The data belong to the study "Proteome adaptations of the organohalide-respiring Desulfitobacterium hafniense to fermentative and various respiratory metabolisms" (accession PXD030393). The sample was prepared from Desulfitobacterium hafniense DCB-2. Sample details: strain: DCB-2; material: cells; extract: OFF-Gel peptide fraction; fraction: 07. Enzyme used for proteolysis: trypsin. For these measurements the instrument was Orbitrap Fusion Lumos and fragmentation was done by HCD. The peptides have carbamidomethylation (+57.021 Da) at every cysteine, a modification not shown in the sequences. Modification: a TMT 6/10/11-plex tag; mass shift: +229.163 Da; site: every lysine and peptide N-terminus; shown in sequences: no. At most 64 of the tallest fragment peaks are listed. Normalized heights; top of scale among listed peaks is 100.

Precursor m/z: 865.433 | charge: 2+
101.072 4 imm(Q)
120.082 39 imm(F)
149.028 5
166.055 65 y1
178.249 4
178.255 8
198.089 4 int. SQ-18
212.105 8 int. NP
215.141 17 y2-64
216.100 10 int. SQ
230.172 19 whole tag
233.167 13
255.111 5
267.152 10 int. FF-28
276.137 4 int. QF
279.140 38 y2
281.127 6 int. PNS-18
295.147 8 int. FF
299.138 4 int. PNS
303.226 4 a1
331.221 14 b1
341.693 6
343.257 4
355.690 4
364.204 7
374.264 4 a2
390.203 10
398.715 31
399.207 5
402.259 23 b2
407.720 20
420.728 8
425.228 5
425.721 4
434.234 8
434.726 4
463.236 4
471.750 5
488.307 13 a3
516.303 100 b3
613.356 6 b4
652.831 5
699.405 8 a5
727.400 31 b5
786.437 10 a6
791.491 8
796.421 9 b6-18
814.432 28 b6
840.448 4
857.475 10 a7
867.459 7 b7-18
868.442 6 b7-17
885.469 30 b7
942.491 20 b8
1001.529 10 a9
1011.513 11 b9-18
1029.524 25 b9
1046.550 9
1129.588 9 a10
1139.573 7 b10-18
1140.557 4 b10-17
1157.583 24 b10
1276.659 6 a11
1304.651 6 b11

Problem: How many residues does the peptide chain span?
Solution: It contains 14 residues.

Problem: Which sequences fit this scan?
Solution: TANPNSAGSQFFLM(+15.99)
Probability correct: 99%